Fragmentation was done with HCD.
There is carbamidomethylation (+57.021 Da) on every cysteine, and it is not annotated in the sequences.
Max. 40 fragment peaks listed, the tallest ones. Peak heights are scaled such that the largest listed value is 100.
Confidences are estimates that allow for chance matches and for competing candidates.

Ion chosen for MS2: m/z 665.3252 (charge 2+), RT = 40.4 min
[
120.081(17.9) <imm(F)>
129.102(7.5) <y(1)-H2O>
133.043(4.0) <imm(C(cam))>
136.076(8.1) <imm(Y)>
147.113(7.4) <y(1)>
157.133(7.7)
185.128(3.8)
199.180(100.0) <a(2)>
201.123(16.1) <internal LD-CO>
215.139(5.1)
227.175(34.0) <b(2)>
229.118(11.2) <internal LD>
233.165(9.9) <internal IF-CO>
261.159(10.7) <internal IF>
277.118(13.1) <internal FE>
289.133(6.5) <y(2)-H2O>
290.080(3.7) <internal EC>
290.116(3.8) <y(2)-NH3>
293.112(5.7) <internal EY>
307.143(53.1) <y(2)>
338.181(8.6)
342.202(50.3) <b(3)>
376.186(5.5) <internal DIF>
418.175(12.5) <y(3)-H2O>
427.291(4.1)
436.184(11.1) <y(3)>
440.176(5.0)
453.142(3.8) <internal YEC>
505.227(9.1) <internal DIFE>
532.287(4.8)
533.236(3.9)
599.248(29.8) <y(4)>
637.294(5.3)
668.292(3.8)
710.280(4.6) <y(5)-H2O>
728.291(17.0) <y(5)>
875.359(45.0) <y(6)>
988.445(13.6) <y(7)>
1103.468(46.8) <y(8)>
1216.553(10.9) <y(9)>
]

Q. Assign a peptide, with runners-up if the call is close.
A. ILDIFEYECK (firm, 99%)